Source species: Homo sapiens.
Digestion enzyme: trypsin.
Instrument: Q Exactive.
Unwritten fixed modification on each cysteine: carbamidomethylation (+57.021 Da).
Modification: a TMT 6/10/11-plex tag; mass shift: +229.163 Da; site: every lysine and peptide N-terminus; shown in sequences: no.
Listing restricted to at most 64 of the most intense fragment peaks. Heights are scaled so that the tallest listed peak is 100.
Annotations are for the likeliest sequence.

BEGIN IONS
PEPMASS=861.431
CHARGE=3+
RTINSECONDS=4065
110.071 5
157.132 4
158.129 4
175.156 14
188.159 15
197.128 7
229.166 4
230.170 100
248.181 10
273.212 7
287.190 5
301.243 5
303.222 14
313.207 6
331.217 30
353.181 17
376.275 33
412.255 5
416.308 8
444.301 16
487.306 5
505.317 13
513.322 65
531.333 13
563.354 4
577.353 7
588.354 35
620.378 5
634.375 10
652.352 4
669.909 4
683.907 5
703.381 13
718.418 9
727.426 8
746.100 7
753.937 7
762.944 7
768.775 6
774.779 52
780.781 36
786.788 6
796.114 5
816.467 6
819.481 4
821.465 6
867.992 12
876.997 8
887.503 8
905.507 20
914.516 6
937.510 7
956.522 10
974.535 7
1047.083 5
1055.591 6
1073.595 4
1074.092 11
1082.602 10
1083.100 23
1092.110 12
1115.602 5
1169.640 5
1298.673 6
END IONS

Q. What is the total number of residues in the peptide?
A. 16 amino acid residues.

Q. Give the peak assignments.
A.
  230.170 intact tag
  303.222 a1
  331.217 b1
  376.275 y1
  416.308 a2
  444.301 b2
  487.306 y2-H2O
  505.317 y2
  513.322 b3-H3PO4
  577.353 b7-H3PO4(2+)
  588.354 y3-CH4SO
  634.375 b8-H3PO4(2+)
  652.352 y3
  683.907 b9-H3PO4(2+)
  703.381 y4-CH4SO
  816.467 y5-CH4SO
  887.503 y6-CH4SO
  937.510 y13-H3PO4(2+)

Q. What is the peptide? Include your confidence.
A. TLS[Phospho]PGKENVS[Phospho]ALDM[Oxidation]EK
Chance of being right: 99%

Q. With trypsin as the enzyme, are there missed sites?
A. The missed-cleavage count is 1, with no cut after K6.

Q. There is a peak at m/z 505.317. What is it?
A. At m/z 505.317 the ion is y2, which denotes the last 2 residues (EK), charge 1+.